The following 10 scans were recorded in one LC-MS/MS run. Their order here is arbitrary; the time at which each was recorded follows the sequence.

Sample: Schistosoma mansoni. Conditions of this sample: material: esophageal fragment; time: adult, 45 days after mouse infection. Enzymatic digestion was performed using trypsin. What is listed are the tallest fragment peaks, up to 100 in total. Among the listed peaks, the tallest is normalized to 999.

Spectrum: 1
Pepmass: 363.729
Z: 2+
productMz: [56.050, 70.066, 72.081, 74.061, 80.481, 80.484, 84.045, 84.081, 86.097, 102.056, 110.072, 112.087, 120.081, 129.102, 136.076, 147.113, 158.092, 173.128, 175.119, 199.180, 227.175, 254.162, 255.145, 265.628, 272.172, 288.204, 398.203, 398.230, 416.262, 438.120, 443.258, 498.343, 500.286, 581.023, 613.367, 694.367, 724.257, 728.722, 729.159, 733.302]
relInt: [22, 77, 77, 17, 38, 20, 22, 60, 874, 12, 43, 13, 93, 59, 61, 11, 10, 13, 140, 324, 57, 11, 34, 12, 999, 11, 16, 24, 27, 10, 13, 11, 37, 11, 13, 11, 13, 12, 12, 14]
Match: LIGPQAK (secure)
Annotated peaks:
m/z 70.07: P immonium
m/z 84.05: Q-NH3 immonium
m/z 84.08: K-NH3 immonium
m/z 86.10: L/I immonium
m/z 129.10: y1-H2O+
m/z 147.11: y1+
m/z 199.18: a2+
m/z 227.18: b2+
m/z 443.26: y4+
m/z 500.29: y5+
m/z 613.37: y6+
RT: 39.8 min

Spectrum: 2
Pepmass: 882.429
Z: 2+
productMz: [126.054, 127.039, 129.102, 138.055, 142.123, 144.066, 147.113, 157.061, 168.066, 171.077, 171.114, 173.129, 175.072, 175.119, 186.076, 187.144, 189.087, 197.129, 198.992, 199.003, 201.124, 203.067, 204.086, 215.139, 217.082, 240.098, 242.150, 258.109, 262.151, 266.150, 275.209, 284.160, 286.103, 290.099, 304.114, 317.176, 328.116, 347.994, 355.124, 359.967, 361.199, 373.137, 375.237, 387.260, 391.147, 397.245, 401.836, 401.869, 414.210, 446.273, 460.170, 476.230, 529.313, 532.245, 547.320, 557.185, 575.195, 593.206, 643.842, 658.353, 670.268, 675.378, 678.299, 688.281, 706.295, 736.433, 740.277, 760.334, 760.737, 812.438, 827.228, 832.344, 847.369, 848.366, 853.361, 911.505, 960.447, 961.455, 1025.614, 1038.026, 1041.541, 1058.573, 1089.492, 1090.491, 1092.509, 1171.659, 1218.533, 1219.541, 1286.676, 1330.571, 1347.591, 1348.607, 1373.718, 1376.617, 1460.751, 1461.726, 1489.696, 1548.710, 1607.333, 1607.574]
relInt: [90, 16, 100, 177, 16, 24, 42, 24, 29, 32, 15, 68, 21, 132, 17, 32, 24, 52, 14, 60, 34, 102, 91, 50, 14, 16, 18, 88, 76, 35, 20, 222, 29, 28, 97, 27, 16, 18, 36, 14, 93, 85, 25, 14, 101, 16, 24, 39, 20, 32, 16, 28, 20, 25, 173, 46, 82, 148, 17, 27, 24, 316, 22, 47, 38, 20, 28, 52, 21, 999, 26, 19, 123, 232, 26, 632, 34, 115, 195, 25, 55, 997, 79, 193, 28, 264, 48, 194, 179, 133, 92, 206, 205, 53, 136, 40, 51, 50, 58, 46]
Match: SDTSSDIFVHQTAISR (secure)
Annotated peaks:
m/z 171.08: internal TS-H2O
m/z 173.13: internal IS-CO
m/z 175.07: a2+
m/z 175.12: y1+
m/z 189.09: internal TS
m/z 201.12: internal IS
m/z 203.07: b2+
m/z 217.08: internal DT
m/z 262.15: y2+
m/z 286.10: b3-H2O+
m/z 290.10: internal SSD
m/z 304.11: b3+
m/z 373.14: b4-H2O+
m/z 375.24: y3+
m/z 391.15: b4+
m/z 446.27: y4+
m/z 460.17: b5-H2O+
m/z 529.31: y5-H2O+
m/z 547.32: y5+
m/z 575.20: b6-H2O+
m/z 593.21: b6+
m/z 643.84: y11++
m/z 658.35: y6-NH3+
m/z 675.38: y6+
m/z 678.30: a7+
m/z 688.28: b7-H2O+
m/z 706.30: b7+
m/z 812.44: y7+
m/z 853.36: b8+
m/z 911.51: y8+
m/z 1041.54: y9-NH3+
m/z 1058.57: y9+
m/z 1089.49: b10+
m/z 1171.66: y10+
m/z 1286.68: y11+
m/z 1373.72: y12+
m/z 1460.75: y13+
Probably co-isolated: ITSIQEELSNNNNER (2+), giving b2+ 215.14, y4+ 532.25, y6+ 760.33, y7+ 847.37, y8+ 960.45, y10+ 1218.53
RT: 40.0 min

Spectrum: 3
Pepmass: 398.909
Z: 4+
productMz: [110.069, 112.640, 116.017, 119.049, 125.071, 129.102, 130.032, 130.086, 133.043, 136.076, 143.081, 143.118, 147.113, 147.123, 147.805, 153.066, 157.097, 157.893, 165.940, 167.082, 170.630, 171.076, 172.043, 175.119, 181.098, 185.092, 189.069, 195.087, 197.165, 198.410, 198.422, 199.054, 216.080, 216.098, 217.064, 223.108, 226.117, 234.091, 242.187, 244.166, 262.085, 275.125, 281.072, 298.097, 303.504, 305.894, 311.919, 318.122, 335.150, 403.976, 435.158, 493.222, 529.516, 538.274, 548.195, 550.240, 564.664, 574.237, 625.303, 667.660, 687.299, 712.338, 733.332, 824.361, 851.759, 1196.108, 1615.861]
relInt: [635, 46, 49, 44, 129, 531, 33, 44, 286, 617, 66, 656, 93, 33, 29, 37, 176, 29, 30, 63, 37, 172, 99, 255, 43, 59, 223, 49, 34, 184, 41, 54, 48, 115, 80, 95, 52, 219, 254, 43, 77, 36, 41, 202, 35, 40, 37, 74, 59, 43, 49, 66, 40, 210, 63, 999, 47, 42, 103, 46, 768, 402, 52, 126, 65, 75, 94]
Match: C(+57.02)TPSYC(+57.02)HHGGTC(+57.02)R (secure)
Annotated peaks:
m/z 133.04: a1+
m/z 136.08: Y immonium
m/z 157.10: internal PS-CO
m/z 167.08: internal PS-H2O
m/z 175.12: y1+
m/z 185.09: internal PS
m/z 195.09: internal HG
m/z 216.10: internal GGT
m/z 234.09: a2+
m/z 262.09: b2+
m/z 275.13: internal HH
m/z 298.10: internal C(+57.02)H
m/z 318.12: y2-NH3+
m/z 335.15: y2+
m/z 435.16: internal C(+57.02)HH
m/z 493.22: y4+
m/z 548.20: internal SYC(+57.02)H
m/z 550.24: y5+
m/z 687.30: y6+
m/z 824.36: y7+
RT: 16.3 min

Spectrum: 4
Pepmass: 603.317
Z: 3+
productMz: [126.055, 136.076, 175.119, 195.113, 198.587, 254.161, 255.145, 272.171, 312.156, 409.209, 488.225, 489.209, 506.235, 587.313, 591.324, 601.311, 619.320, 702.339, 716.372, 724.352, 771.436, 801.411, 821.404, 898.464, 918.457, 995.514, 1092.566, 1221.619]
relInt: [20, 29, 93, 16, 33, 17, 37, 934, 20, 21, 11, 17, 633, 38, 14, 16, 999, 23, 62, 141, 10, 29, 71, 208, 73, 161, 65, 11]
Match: RAYDIPPPPVDISDPR (secure)
Annotated peaks:
m/z 136.08: Y immonium
m/z 175.12: y1+
m/z 195.11: internal PP
m/z 254.16: y2-H2O+
m/z 255.15: y2-NH3+
m/z 272.17: y2+
m/z 312.16: internal PVD
m/z 409.21: internal PPVD
m/z 488.23: b4-H2O+
m/z 489.21: b4-NH3+
m/z 506.24: b4+
m/z 587.31: y5+
m/z 591.32: a5+
m/z 601.31: b5-H2O+
m/z 619.32: b5+
m/z 702.34: y6+
m/z 716.37: b6+
m/z 801.41: y7+
m/z 898.46: y8+
m/z 995.51: y9+
m/z 1092.57: y10+
m/z 1221.62: b11+
RT: 48.6 min

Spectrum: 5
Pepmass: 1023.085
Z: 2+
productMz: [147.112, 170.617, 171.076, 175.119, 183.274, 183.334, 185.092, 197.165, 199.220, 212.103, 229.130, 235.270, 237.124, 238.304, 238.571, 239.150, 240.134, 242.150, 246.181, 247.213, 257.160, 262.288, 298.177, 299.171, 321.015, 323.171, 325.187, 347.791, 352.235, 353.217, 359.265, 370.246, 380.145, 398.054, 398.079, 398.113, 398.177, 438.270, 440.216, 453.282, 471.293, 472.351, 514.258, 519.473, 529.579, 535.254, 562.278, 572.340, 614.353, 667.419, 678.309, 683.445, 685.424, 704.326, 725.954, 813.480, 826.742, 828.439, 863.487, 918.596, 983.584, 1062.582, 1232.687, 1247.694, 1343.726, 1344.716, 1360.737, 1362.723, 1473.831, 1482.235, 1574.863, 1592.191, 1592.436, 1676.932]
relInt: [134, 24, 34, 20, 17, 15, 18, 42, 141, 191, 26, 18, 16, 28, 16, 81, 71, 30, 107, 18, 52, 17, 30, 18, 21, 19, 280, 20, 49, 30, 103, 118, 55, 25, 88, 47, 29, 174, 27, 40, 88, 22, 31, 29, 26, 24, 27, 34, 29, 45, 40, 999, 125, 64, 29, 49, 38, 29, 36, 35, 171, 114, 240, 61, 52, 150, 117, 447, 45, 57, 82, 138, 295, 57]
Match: KQITTIQGITYDPNIIVK (secure)
Annotated peaks:
m/z 147.11: y1+
m/z 212.10: internal PN
m/z 239.15: b2-H2O+
m/z 240.13: b2-NH3+
m/z 242.15: internal QI
m/z 246.18: y2+
m/z 257.16: b2+
m/z 299.17: internal IQG
m/z 325.19: internal PNI
m/z 352.24: b3-H2O+
m/z 353.22: b3-NH3+
m/z 359.27: y3+
m/z 370.25: b3+
m/z 380.15: internal TYD
m/z 438.27: internal PNII
m/z 440.22: internal DPNI
m/z 453.28: b4-H2O+
m/z 471.29: b4+
m/z 472.35: y4+
m/z 572.34: b5+
m/z 667.42: b6-H2O+
m/z 683.45: y6+
m/z 685.42: b6+
m/z 813.48: b7+
m/z 983.58: b9+
m/z 1062.58: y9+
m/z 1232.69: y11+
m/z 1247.69: b11+
m/z 1343.73: y12-NH3+
m/z 1344.72: b12-H2O+
m/z 1360.74: y12+
m/z 1362.72: b12+
m/z 1473.83: y13+
m/z 1574.86: y14+
RT: 53.2 min

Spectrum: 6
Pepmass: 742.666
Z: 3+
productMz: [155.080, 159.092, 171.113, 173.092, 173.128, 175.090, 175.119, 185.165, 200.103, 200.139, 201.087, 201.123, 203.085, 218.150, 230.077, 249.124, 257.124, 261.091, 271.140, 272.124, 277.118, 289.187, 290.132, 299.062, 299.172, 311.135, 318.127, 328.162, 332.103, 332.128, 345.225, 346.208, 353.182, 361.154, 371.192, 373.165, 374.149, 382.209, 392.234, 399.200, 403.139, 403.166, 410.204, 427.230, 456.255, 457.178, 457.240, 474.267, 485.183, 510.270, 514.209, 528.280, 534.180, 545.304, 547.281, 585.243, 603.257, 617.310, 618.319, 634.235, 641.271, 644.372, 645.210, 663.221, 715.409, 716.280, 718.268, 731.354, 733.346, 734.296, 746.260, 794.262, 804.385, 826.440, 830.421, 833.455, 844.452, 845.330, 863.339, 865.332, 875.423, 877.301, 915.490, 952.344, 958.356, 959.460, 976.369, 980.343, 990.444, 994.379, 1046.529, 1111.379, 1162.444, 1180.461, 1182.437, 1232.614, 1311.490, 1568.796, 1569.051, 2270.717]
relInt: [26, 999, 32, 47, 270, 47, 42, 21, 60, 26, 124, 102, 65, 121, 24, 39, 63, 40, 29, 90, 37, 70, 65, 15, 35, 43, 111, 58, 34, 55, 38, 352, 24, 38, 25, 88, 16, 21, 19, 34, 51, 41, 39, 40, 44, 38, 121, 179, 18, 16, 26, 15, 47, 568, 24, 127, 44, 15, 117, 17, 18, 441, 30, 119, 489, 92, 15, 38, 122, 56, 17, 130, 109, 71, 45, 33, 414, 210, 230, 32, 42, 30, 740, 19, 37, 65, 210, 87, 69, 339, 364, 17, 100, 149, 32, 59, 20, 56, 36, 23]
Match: TVC(+57.02)GGGAMEMWMAEAVAQGAAK (secure)
Annotated peaks:
m/z 159.09: W immonium
m/z 171.11: internal AV
m/z 173.09: internal AE-CO
m/z 173.13: a2+
m/z 175.09: internal AM-CO
m/z 200.10: internal AQ
m/z 200.14: y2-H2O+
m/z 201.09: internal AE
m/z 201.12: b2+
m/z 203.09: internal AM
m/z 218.15: y2+
m/z 257.12: internal AQG
m/z 261.09: internal ME
m/z 272.12: internal AEA
m/z 289.19: y3+
m/z 290.13: internal MW-CO
m/z 299.17: internal VAQ
m/z 318.13: internal MW
m/z 328.16: internal AQGA
m/z 332.10: internal C(+57.02)GGG
m/z 332.13: internal AME
m/z 346.21: y4+
m/z 361.15: b3+
m/z 371.19: internal AEAV
m/z 374.15: internal VC(+57.02)GG
m/z 403.17: internal MAEA
m/z 457.24: y5-NH3+
m/z 474.27: y5+
m/z 514.21: b6-H2O+
m/z 528.28: y6-NH3+
m/z 545.30: y6+
m/z 585.24: b7-H2O+
m/z 603.26: b7+
m/z 644.37: y7+
m/z 715.41: y8+
m/z 716.28: b8-H2O+
m/z 734.30: b8+
m/z 826.44: y9-H2O+
m/z 844.45: y9+
m/z 845.33: b9-H2O+
m/z 863.34: b9+
m/z 915.49: y10+
m/z 976.37: b10-H2O+
m/z 994.38: b10+
m/z 1046.53: y11+
m/z 1162.44: b11-H2O+
m/z 1180.46: b11+
m/z 1232.61: y12+
m/z 1311.49: b12+
RT: 71.3 min

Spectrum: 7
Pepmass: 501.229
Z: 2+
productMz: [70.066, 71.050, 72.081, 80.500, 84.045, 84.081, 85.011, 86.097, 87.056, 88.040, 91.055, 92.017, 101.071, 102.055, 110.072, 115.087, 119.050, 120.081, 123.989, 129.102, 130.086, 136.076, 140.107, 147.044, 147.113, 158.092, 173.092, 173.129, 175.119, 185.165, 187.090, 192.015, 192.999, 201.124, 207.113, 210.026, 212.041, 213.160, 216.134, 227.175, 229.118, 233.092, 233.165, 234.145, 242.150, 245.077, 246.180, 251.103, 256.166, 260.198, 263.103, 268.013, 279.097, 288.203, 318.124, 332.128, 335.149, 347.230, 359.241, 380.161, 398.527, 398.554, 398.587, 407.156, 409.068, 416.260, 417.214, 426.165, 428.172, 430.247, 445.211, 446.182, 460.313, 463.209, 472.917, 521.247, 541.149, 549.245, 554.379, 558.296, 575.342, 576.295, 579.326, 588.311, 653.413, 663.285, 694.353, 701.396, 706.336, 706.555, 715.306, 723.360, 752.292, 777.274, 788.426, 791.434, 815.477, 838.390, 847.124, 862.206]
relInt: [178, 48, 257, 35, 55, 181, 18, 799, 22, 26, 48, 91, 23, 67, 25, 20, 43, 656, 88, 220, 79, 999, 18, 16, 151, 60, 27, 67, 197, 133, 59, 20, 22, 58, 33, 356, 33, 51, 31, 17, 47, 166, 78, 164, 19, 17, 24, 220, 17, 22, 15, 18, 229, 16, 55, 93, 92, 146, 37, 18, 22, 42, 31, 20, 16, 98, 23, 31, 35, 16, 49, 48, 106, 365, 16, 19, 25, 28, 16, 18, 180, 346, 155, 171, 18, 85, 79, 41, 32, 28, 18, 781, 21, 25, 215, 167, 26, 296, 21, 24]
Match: YDFLQC(+57.02)R (secure)
Annotated peaks:
m/z 84.05: Q-NH3 immonium
m/z 86.10: L/I immonium
m/z 88.04: D immonium
m/z 101.07: Q immonium
m/z 120.08: F immonium
m/z 136.08: Y immonium
m/z 158.09: y1-NH3+
m/z 175.12: y1+
m/z 242.15: internal LQ
m/z 251.10: a2+
m/z 263.10: internal DF
m/z 279.10: b2+
m/z 318.12: y2-NH3+
m/z 335.15: y2+
m/z 426.17: b3+
m/z 446.18: y3-NH3+
m/z 463.21: y3+
m/z 549.25: internal FLQC(+57.02)
m/z 576.30: y4+
m/z 706.34: y5-NH3+
m/z 723.36: y5+
m/z 838.39: y6+
Probably co-isolated: VLSIGDGIAR (2+), giving b2+ 213.16, y3+ 359.24, y4+ 416.26, y6+ 588.31, y7+ 701.40, y8+ 788.43
RT: 44.2 min

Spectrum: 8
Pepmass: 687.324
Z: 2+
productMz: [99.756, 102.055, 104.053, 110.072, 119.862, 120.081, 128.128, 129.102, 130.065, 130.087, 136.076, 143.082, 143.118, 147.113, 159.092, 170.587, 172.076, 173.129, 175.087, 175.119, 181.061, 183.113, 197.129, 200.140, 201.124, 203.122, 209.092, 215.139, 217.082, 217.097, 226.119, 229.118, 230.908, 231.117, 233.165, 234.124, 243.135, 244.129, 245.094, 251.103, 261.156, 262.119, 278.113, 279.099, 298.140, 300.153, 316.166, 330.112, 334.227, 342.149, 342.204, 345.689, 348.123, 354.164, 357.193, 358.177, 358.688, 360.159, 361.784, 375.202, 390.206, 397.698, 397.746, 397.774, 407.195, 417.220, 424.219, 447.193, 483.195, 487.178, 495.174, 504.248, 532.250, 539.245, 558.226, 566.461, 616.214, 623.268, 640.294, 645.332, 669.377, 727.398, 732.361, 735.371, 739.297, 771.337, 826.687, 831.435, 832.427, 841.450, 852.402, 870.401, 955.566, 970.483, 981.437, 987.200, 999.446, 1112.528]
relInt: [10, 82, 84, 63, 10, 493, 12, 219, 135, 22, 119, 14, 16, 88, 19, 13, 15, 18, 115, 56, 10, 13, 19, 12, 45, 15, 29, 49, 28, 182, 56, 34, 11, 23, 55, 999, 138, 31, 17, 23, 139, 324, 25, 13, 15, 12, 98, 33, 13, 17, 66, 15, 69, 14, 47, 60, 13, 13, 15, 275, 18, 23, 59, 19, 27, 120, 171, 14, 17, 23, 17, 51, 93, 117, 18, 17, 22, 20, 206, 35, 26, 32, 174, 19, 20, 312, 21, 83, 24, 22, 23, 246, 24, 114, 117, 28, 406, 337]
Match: NFIEVMTDYNK (secure)
Annotated peaks:
m/z 102.06: E immonium
m/z 104.05: M immonium
m/z 120.08: F immonium
m/z 129.10: y1-H2O+
m/z 130.09: y1-NH3+
m/z 136.08: Y immonium
m/z 147.11: y1+
m/z 201.12: internal EV-CO
m/z 203.12: internal VM-CO
m/z 215.14: internal IE-CO
m/z 217.08: internal TD
m/z 229.12: internal EV
m/z 231.12: internal VM
m/z 234.12: a2+
m/z 243.14: internal IE
m/z 244.13: y2-NH3+
m/z 245.09: b2-NH3+
m/z 251.10: internal DY-CO
m/z 261.16: y2+
m/z 262.12: b2+
m/z 278.11: internal YN
m/z 279.10: internal DY
m/z 330.11: internal MTD-H2O
m/z 342.15: internal EVM-H2O
m/z 342.20: internal IEV
m/z 348.12: internal MTD
m/z 357.19: b3-H2O+
m/z 358.18: b3-NH3+
m/z 360.16: internal EVM
m/z 375.20: b3+
m/z 407.20: y3-NH3+
m/z 424.22: y3+
m/z 447.19: internal VMTD
m/z 504.25: b4+
m/z 539.25: y4+
m/z 623.27: y5-NH3+
m/z 640.29: y5+
m/z 771.34: y6+
m/z 870.40: y7+
m/z 981.44: y8-H2O+
m/z 999.45: y8+
m/z 1112.53: y9+
RT: 58.3 min

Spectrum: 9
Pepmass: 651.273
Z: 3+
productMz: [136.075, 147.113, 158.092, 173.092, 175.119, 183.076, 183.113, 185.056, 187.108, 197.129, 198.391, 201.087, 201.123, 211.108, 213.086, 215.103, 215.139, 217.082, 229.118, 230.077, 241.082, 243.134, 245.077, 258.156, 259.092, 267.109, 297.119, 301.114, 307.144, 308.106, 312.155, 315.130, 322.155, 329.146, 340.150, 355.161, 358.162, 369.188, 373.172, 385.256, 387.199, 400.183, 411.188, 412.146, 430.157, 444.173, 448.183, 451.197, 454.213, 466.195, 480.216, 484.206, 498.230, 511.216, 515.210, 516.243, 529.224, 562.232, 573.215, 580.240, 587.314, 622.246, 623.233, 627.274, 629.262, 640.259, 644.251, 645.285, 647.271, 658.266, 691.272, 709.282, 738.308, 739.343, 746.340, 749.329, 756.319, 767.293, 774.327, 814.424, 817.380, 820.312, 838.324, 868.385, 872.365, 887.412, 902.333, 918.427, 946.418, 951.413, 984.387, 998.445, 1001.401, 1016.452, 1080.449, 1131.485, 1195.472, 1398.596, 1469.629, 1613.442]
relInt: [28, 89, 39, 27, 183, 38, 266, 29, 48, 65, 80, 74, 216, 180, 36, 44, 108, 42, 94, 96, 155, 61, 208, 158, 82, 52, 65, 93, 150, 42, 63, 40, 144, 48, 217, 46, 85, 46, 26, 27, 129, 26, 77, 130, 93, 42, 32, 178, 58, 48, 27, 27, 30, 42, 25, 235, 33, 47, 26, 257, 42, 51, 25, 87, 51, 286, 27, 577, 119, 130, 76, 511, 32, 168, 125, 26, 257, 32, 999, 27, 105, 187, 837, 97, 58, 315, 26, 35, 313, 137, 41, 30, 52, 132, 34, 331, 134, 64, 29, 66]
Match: EVEANDVDEIEEEEM(+15.99)R (secure)
Annotated peaks:
m/z 158.09: y1-NH3+
m/z 175.12: y1+
m/z 201.12: a2+
m/z 211.11: b2-H2O+
m/z 229.12: b2+
m/z 258.16: y2-CH4SO+
m/z 297.12: internal EAN-H2O
m/z 301.11: internal AND
m/z 315.13: internal EAN
m/z 322.16: y2+
m/z 329.15: internal NDV
m/z 340.15: b3-H2O+
m/z 358.16: b3+
m/z 387.20: y3-CH4SO+
m/z 400.18: internal ANDV
m/z 411.19: b4-H2O+
m/z 430.16: internal EAND
m/z 444.17: internal NDVD
m/z 451.20: y3+
m/z 516.24: y4-CH4SO+
m/z 562.23: y4-H2O+
m/z 580.24: y4+
m/z 640.26: b6-H2O+
m/z 645.29: y5-CH4SO+
m/z 658.27: b6+
m/z 691.27: y5-H2O+
m/z 709.28: y5+
m/z 774.33: y6-CH4SO+
m/z 820.31: y6-H2O+
m/z 838.32: y6+
m/z 872.37: b8+
m/z 887.41: y7-CH4SO+
m/z 951.41: y7+
m/z 984.39: b9-NH3+
m/z 1001.40: b9+
m/z 1016.45: y8-CH4SO+
m/z 1080.45: y8+
m/z 1131.49: y9-CH4SO+
m/z 1195.47: y9+
RT: 43.3 min

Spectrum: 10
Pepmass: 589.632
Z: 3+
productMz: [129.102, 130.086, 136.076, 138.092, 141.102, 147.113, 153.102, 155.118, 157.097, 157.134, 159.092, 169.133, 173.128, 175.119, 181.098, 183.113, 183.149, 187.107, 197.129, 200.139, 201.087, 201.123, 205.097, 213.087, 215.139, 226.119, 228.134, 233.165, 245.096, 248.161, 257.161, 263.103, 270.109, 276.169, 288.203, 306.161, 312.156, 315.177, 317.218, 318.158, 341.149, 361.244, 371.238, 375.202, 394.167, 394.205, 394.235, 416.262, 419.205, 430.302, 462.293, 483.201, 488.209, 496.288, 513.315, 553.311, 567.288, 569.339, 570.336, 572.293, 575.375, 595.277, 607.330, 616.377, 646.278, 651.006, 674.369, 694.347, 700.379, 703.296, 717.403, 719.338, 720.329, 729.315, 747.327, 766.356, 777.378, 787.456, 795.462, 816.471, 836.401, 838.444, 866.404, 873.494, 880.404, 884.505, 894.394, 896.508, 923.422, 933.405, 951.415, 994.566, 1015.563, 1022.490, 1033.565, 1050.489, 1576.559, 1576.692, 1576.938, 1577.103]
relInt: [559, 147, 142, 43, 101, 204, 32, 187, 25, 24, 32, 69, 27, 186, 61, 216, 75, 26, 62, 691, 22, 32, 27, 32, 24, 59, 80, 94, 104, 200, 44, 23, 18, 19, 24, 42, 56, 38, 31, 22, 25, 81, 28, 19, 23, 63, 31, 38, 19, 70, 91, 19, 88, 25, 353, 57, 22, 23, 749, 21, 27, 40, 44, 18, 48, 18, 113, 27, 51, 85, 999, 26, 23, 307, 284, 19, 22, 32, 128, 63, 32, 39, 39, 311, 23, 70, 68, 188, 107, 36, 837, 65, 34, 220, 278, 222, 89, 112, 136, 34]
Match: DRTDTGTFGVFGPQLR (secure)
Annotated peaks:
m/z 129.10: internal GV-CO
m/z 157.10: internal GV
m/z 175.12: y1+
m/z 205.10: internal FG
m/z 226.12: internal PQ
m/z 257.16: y4++
m/z 288.20: y2+
m/z 416.26: y3+
m/z 488.21: b4+
m/z 496.29: y4-NH3+
m/z 513.32: y4+
m/z 553.31: y5-NH3+
m/z 570.34: y5+
m/z 646.28: b6+
m/z 700.38: y6-NH3+
m/z 717.40: y6+
m/z 729.32: b7-H2O+
m/z 747.33: b7+
m/z 816.47: y7+
m/z 866.40: a8+
m/z 873.49: y8+
m/z 894.39: b8+
m/z 923.42: a9+
m/z 933.41: b9-H2O+
m/z 951.42: b9+
m/z 1022.49: a10+
m/z 1050.49: b10+
Probably co-isolated: QGEFKVEAGKSPVDPIEDLGLK (4+), giving y1+ 147.11, y3+ 317.22, y4+ 430.30, y6+ 674.37, y7+ 787.46, y8+ 884.51
RT: 54.6 min